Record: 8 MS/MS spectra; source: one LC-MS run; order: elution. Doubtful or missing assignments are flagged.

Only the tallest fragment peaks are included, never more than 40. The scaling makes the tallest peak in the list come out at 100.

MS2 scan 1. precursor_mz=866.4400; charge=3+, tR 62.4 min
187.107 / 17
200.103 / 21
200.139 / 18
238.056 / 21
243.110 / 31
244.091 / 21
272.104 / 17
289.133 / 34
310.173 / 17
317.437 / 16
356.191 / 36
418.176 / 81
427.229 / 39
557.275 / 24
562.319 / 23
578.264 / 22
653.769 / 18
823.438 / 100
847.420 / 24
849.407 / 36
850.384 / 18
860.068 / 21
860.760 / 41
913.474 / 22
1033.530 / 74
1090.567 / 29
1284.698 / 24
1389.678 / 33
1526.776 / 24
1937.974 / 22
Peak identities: y5 at 562.319 | y13 at 1389.678 | y18 at 1937.974 | y20++ at 1033.530 | b2 at 289.133 | b3 at 418.176 | b2-NH3 at 272.104
Proposed peptides:
1) C(cam)KEIGAIAQVHAENGDLIDESAKK isolated at M+1	90%
Protein's organism: Nematostella vectensis

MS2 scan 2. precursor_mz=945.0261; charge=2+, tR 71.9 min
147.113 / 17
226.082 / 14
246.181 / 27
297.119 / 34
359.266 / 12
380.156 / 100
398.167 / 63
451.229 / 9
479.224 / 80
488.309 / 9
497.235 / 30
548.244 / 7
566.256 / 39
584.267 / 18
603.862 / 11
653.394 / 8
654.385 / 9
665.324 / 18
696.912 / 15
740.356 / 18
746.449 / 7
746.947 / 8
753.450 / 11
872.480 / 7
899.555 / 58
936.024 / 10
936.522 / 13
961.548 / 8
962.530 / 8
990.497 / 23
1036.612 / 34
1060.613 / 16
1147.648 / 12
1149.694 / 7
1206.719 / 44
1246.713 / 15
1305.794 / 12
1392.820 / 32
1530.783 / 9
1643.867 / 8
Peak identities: y1 at 147.113 | y2 at 246.181 | y3 at 359.266 | y4 at 488.309 | y8 at 899.555 | y9 at 1036.612 | y10 at 1149.694 | y11 at 1206.719 | y11++ at 603.862 | y12 at 1305.794 | y12++ at 653.394 | y13 at 1392.820 | y13++ at 696.912 | y14++ at 746.449 | b3 at 226.082 | b4 at 297.119 | b5 at 398.167 | b6 at 497.235 | b7 at 584.267 | b9 at 740.356 | b11 at 990.497 | b16 at 1530.783 | b17 at 1643.867 | b5-H2O at 380.156 | b6-H2O at 479.224 | b7-H2O at 566.256 | b8-H2O at 665.324 | precursor-H2O++ at 936.024 | precursor-NH3++ at 936.522 | internal PSKVEI at 654.385 | y14++ M+1 at 746.947
Proposed peptides:
1) AN(-nh3)GATVSVGIHPSKVEIVK	70%

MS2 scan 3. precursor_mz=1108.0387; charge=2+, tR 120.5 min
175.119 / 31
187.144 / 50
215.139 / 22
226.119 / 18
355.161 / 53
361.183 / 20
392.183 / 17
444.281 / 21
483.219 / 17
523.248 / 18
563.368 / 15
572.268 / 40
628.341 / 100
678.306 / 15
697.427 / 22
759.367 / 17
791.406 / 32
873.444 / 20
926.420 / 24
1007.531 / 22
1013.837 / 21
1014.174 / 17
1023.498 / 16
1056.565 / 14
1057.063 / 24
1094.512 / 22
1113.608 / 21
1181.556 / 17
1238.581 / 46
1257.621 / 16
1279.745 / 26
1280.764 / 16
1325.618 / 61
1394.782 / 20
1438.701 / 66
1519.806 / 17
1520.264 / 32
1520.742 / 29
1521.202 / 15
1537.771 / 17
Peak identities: y1 at 175.119 | y3 at 361.183 | y6 at 628.341 | y11 at 1181.556 | y12 at 1238.581 | y13 at 1325.618 | y14 at 1438.701 | y15 at 1537.771 | b3 at 392.183 | b6 at 678.306 | y15-NH3 at 1520.742 | b7-H2O at 759.367 | b8-NH3 at 873.444
Proposed peptides:
1) DLYANTVLSGSSTMFPGIADR	75%

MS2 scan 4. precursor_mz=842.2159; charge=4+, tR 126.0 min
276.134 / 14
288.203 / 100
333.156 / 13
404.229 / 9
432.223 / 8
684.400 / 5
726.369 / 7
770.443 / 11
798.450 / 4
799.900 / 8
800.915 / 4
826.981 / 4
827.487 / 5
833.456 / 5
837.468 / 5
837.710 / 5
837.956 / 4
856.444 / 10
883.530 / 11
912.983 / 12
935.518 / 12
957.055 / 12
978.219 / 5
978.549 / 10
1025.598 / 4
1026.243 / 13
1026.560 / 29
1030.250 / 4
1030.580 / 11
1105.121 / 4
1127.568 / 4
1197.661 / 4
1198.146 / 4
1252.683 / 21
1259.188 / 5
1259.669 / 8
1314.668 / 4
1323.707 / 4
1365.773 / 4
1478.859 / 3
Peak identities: y2 at 288.203 | y12++ at 770.443 | y13++ at 826.981 | y14++ at 883.530 | y15++ at 957.055 | y16++ at 1025.598 | y20++ at 1197.661 | y24+++ at 935.518 | y25+++ at 978.219 | y27+++ at 1030.250 | b2 at 276.134 | b3 at 333.156 | b4 at 432.223 | b13 at 1314.668 | b14++ at 726.369 | b15++ at 799.900 | b16++ at 856.444 | b17++ at 912.983 | a4 at 404.229 | precursor-NH3++++ at 837.468 | y13++ M+1 at 827.487 | y25+++ M+1 at 978.549 | y27+++ M+1 at 1030.580
Proposed peptides:
1) FQGVKPDVVGEGTHFLIPWVQRPIIFDIR isolated at M+2	90%
Protein's organism: Nematostella vectensis

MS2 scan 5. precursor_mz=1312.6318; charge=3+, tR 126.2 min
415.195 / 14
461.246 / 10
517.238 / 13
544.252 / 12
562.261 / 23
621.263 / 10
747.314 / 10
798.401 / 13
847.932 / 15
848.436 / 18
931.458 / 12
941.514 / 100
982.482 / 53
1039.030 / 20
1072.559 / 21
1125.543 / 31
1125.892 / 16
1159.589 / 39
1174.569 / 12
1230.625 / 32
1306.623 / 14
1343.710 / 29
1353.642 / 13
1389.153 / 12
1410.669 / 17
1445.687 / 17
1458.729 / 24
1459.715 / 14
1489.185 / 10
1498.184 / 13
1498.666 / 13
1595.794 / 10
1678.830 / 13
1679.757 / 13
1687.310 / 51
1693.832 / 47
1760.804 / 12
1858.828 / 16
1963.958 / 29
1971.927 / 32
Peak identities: y4 at 461.246 | y9 at 941.514 | y10 at 1072.559 | y11 at 1159.589 | y12 at 1230.625 | y13 at 1343.710 | y14 at 1458.729 | y15 at 1595.794 | y15++ at 798.401 | y16++ at 847.932 | y19 at 1963.958 | y19++ at 982.482 | y20++ at 1039.030 | y30++ at 1687.310 | b5 at 415.195 | b6 at 562.261 | b16 at 1858.828 | b17 at 1971.927 | b6-H2O at 544.252 | b27-NH3++ at 1489.185 | b31-NH3++ at 1679.757 | precursor-NH3+++ at 1306.623 | internal PGDVHD at 621.263 | internal PQC(cam)VFD at 747.314 | y16++ M+1 at 848.436
Proposed peptides:
1) TGGQAFPQC(cam)VFDHWQVLPGDVHDLASMPGQVVANTR isolated at M+1	90%

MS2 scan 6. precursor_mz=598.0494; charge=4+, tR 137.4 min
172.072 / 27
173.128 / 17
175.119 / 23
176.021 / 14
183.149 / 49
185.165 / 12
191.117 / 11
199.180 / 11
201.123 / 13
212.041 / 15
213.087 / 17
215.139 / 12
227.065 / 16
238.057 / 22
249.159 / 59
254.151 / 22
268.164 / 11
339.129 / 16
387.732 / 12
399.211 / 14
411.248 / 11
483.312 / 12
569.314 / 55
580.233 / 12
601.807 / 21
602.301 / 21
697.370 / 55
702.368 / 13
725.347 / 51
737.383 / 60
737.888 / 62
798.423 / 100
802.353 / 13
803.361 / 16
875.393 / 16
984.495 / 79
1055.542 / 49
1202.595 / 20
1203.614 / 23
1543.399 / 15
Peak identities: y1 at 175.119 | y3 at 399.211 | y5 at 569.314 | y6 at 697.370 | y7 at 798.423 | y8 at 984.495 | y9 at 1055.542 | y10 at 1202.595 | y10++ at 601.807 | y13++ at 737.383 | b2 at 172.072 | internal SI-CO at 173.128 | internal SI at 201.123 | y13++ M+1 at 737.888
Proposed peptides:
1) GNETSTNPIASIFAWTQGLSHR isolated at M+2	85%
Protein's organism: Nematostella vectensis

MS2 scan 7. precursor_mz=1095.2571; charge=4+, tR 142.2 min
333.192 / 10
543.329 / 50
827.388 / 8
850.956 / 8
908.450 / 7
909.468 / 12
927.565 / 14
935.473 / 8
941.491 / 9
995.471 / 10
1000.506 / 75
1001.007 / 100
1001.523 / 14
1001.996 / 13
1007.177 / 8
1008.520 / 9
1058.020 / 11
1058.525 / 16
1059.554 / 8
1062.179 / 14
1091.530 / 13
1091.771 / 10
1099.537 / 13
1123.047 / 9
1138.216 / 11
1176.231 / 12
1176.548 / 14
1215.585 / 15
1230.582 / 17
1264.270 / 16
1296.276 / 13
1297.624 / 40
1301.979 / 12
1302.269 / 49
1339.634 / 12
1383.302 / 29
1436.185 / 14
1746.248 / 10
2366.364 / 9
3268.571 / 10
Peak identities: y2 at 333.192 | y4 at 543.329 | y8 at 927.565 | y14++ at 850.956 | y17++ at 1000.506 | y18++ at 1058.020 | y20++ at 1215.585 | y17++ M+1 at 1001.007 | y18++ M+1 at 1058.525
Proposed peptides:
1) MVNQNTYDDIAQDFKYWEDPSDEFREPDGTLLPLWK isolated at M+2	25%
2) MVNQN(deam)TYDDIAQDFKYWEDPSDEFREPDGTLLPLWK isolated at M+1	15%
3) MVN(deam)QNTYDDIAQDFKYWEDPSDEFREPDGTLLPLWK isolated at M+1	15%
Deamidation and a 13C precursor both add about 1 Da.

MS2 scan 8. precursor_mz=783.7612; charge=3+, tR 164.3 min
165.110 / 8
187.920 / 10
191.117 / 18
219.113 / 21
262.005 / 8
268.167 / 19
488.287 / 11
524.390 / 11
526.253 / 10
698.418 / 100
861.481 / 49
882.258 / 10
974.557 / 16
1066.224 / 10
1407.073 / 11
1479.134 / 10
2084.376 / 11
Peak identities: y4 at 488.287 | y6 at 698.418 | y7 at 861.481 | y8 at 974.557 | b2 at 219.113 | a2 at 191.117 | internal LPG at 268.167
Proposed peptides:
1) AFLPGIISLSMDQLYPILAER isolated at M+2	85%
2) AFLPGIISLSMDQ(deam)LYPILAER isolated at M+1	5%
Deamidation and a 13C precursor both add about 1 Da.
Protein's organism: Nematostella vectensis

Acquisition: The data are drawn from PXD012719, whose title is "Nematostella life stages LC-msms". The sample originates from Nematostella vectensis. Eggs dejellied with cysteine; lysis in 8 M urea/ammonium bicarbonate, DTT/iodoacetamide, trypsin digestion, C18 StageTip desalting; nanoUHPLC 180-min gradient on 50 cm PepMap C18, Q Exactive Plus, data-dependent top-15 HCD. Protease used: trypsin. The data were collected using HCD fragmentation.